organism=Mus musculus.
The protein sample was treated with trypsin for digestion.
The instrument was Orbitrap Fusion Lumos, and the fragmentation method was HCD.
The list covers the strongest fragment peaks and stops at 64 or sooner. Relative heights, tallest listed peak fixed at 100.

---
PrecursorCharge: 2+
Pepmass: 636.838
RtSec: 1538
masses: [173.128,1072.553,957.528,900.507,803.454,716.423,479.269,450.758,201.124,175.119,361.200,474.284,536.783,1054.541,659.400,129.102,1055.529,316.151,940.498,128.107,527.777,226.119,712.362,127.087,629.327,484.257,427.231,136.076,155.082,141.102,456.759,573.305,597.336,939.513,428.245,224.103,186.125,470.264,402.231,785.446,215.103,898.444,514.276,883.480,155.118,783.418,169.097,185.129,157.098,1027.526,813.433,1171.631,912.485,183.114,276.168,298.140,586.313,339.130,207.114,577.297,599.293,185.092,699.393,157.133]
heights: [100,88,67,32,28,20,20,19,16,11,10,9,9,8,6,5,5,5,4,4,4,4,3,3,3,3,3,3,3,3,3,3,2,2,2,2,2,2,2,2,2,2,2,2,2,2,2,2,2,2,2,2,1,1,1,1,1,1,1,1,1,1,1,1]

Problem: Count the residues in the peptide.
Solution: 11 amino acid residues.

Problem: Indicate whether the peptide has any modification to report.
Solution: Yes. To report: carbamidomethylation on K8.

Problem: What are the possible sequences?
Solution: TVDGPSGK(cam)LWR
Posterior probability: 90%

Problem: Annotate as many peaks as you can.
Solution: int GP-CO = 127.087, int GP = 155.082, int PS-CO = 157.098, a2 = 173.128, y1 = 175.119, b2-H2O = 183.114, int PS = 185.092, b2 = 201.124, int VD = 215.103, b3-H2O = 298.140, b3 = 316.151, y2 = 361.200, y6 2+ = 402.231, int PSGK(cam) = 427.231, y7 2+ = 450.758, y8-H2O 2+ = 470.264, y3 = 474.284, y8 2+ = 479.269, y9-H2O 2+ = 527.777, y9 2+ = 536.783, y10 2+ = 586.313, y4 = 659.400, y5-NH3 = 699.393, y5 = 716.423, y6-H2O = 785.446, y6 = 803.454, y7-NH3 = 883.480, y7 = 900.507, b9 = 912.485, y8-H2O = 939.513, y8-NH3 = 940.498, y8 = 957.528, y9-H2O = 1054.541, y9-NH3 = 1055.529, y9 = 1072.553, y10 = 1171.631

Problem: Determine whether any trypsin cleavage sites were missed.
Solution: None present.

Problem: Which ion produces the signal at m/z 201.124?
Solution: The peak at m/z 201.124 is the ion b2, which here means the first 2 residues (TV), charge 1+.

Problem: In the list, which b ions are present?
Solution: b2, b3 and b9.

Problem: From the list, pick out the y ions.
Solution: y1, y2, y3, y4, y5, y6, y7, y8, y9 and y10.